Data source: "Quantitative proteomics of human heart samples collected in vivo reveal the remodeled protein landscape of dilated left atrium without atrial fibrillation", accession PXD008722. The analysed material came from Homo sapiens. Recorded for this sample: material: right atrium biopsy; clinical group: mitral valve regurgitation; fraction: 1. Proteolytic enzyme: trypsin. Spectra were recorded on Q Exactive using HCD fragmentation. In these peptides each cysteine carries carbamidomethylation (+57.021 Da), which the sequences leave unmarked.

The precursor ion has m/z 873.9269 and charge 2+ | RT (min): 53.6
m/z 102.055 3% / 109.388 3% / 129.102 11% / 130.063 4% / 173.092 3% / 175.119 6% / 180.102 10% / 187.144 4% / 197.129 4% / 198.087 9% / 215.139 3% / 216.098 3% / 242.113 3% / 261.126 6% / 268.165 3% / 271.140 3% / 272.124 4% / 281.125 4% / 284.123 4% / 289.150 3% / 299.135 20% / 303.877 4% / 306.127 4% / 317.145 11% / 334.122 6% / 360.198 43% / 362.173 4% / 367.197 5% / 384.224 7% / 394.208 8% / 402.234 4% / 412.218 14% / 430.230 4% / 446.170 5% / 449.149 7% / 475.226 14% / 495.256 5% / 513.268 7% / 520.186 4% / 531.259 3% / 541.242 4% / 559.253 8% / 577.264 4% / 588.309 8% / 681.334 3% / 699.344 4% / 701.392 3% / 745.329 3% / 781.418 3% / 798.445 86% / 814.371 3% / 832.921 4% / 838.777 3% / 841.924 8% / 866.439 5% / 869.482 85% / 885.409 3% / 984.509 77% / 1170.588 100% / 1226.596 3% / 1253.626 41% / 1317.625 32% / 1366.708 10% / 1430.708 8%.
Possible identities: {"GSATLM(+15.99)WDAPLLDGGAR": 0.99}
PTMs: oxidation on M6
Chemical formula: C75H119N21O25S
Calculated mass: 1745.8407 Da
Precursor mass error: -0.8 ppm
Explained intensity: 87%
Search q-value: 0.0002
From protein: Titin (TTN, Q8WZ42)
Residues: 29390-29406
Taxon: Homo sapiens
Precursor neutral mass: 1745.839 Da
Assigned peaks: 173.092 (internal AT) | 175.119 (y(1)) | 187.144 (internal TL-CO) | 197.129 (internal TL-H2O) | 198.087 (b(3)-H2O) | 215.139 (internal TL) | 216.098 (b(3)) | 261.126 (internal LM(+15.99)) | 284.123 (internal DAP) | 289.150 (a(4)) | 299.135 (b(4)-H2O) | 306.127 (internal M(+15.99)W-CO) | 317.145 (b(4)) | 334.122 (internal M(+15.99)W) | 360.198 (y(4)) | 362.173 (internal TLM(+15.99)) | 402.234 (a(5)) | 412.218 (b(5)-H2O) | 430.230 (b(5)) | 449.149 (internal M(+15.99)WD) | 475.226 (y(5)) | 513.268 (b(6)-CH4SO) | 520.186 (internal M(+15.99)WDA) | 559.253 (b(6)-H2O) | 577.264 (b(6)) | 588.309 (y(6)) | 699.344 (b(7)-CH4SO) | 701.392 (y(7)) | 745.329 (b(7)-H2O) | 781.418 (y(8)-NH3) | 798.445 (y(8)) | 814.371 (b(8)-CH4SO) | 841.924 (prec-CH4SO++) | 869.482 (y(9)) | 885.409 (b(9)-CH4SO) | 984.509 (y(10)) | 1170.588 (y(11)) | 1253.626 (y(12)-CH4SO) | 1317.625 (y(12)) | 1366.708 (y(13)-CH4SO) | 1430.708 (y(13))